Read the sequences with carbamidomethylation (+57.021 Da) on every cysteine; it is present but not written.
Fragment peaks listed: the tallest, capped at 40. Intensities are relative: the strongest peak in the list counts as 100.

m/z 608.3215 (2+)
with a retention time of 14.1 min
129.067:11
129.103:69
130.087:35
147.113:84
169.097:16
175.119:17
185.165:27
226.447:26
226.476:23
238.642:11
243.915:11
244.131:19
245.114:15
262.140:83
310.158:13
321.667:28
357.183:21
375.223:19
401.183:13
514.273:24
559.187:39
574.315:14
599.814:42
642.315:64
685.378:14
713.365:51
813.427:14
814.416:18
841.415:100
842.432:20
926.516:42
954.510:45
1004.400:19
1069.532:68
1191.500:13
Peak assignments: [(147.113, "y1"), (262.140, "y2"), (375.223, "y3"), (574.315, "y5"), (401.183, "b3"), (642.315, "b5"), (321.667, "b5^2+"), (713.365, "b6"), (357.183, "b6^2+"), (841.415, "b7"), (954.510, "b8"), (1069.532, "b9"), (129.103, "y1-18"), (130.087, "y1-17"), (244.131, "y2-18"), (245.114, "y2-17"), (813.427, "a7"), (599.814, "parent-17^2+")]
Peptide matches:
1) RDELQAQIDK (prob. 99%)
Elemental formula: C50H86N16O19; Monoisotopic mass: 1214.6255 Da; Error: +2.4 ppm; Share of listed intensity explained: 69%; Bond coverage: 6 of 9; Observed mass: 1214.628 Da

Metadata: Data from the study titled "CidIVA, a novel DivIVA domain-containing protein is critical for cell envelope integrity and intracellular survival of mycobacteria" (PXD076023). Experimental condition: organism: Mycobacterium smegmatis; material: cell lysate immunoprecipitate; treatment: anti-FLAG pull-down; time: 12 h growth. Proteins were subjected to digestion with trypsin. The fragmentation method was HCD, and the measurements were made on orbitrap.